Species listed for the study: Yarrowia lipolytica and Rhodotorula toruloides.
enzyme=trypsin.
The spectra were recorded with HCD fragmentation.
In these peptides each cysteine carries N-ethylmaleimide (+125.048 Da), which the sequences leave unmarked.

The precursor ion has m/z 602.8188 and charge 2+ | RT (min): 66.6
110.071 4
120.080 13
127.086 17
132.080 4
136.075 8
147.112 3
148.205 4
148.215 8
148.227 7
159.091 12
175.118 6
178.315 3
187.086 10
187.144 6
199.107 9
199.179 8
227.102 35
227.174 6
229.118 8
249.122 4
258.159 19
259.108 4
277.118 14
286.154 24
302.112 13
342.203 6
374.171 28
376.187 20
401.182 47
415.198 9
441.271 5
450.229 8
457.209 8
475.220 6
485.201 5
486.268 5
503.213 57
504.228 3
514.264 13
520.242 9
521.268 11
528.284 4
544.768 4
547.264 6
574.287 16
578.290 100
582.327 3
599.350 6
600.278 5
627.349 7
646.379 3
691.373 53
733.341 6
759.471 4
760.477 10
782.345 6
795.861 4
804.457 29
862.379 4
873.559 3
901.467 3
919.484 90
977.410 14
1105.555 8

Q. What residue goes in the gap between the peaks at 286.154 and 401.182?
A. The residue matching the gap of 115.028 is aspartate (D), residue mass 115.027.

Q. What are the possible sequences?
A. VWDLLGASTSR
Posterior probability: 0.99

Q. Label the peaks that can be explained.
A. 578.290 (y6) | 919.484 (y9) | 691.373 (y7) | 401.182 (b3) | 804.457 (y8) | 286.154 (b2) | 258.159 (a2) | 514.264 (b4) | 302.112 (int(WD)) | 159.091 (W immonium) | 521.268 (y5) | 415.198 (int(WDL)) | 229.118 (int(DL)) | 1105.555 (y10) | 450.229 (y4) | 199.179 (int(LL-CO)) | 627.349 (b5) | 175.118 (y1) | 342.203 (int(DLL)) | 227.174 (int(LL)) | 486.268 (a4) | 528.284 (int(WDLL)) | 544.768 (y10-NH3++) | 901.467 (y9-H2O)

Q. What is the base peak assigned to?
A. Identity of m/z 578.290: y6 - the last 6 residues (GASTSR), charge 1+.

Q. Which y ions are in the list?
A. y1, y4, y5, y6, y7, y8, y9 and y10.